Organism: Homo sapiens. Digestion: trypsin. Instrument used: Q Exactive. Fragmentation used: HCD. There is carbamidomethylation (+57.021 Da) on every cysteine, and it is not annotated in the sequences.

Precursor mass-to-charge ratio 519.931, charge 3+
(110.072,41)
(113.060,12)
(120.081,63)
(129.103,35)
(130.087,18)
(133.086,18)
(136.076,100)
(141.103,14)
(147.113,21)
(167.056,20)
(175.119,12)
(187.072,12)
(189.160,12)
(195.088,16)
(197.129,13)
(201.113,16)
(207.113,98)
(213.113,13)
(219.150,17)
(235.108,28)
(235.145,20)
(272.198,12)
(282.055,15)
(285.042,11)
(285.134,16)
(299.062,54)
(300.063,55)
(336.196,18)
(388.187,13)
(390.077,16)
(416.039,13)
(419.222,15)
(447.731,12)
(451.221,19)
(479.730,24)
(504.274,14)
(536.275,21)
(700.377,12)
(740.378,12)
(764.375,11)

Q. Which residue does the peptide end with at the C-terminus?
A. R, that is, arginine.

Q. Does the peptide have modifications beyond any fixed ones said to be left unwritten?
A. Yes, cyclisation to pyroglutamate on the N-terminus, oxidation on M10 and a diglycine remnant of ubiquitin on K11.

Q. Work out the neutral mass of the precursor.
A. Evaluating 3 × (m/z − 1.00728) gives 1556.771 Da.

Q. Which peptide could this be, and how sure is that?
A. [-17.0265]-QLYVLGHEAM[+15.9949]K[+114.0429]R 99%

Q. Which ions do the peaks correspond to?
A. 110.072 [Imm-H]; 136.076 [Imm-Y]; 175.119 [y_1]; 197.129 [a_2]; 207.113 [b_2-18]; 388.187 [b_3]; 419.222 [y_6-64^2]; 447.731 [y_7-64^2]; 451.221 [y_6^2]; 479.730 [y_7^2]; 504.274 [y_8-64^2]; 536.275 [y_8^2]; 700.377 [y_5-64]; 764.375 [y_5]

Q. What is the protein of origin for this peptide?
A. Ubiquitin-like modifier-activating enzyme 1 (UBA1, P22314), residues 58 to 69.

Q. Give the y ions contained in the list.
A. y1, y5, y6, y7 and y8.

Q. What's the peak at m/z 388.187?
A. m/z 388.187 is b_3: the first 3 residues (QLY), charge 1+.